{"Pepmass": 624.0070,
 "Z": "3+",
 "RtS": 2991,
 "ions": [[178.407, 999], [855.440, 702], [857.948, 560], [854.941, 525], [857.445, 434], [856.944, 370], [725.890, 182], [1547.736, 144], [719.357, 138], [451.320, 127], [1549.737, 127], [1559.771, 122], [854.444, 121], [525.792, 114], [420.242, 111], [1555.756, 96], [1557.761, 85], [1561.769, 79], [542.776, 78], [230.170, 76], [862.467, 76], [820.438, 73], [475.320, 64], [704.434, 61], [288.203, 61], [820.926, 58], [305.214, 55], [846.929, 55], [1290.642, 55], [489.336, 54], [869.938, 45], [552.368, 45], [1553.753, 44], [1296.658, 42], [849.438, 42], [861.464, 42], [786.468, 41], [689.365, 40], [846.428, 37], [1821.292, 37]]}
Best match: [+304.2071]-DLTGELEYATK[+304.2071] plus a sodium ion in place of a proton (+21.982 Da), site not determined
How sure: possible
Neutral mass: 1868.999 Da
Marked peaks:
305.214: whole tag
420.242: b(1)
451.320: y(1)
525.792: y(6)++
552.368: y(2)
725.890: y(10)++
786.468: y(4)
820.438: b(5)

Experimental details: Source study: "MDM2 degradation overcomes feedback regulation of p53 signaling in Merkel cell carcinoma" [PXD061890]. The specimen is from Homo sapiens. Proteins were proteolysed with trypsin. The spectra come from Orbitrap Fusion Lumos, and fragmentation was by HCD.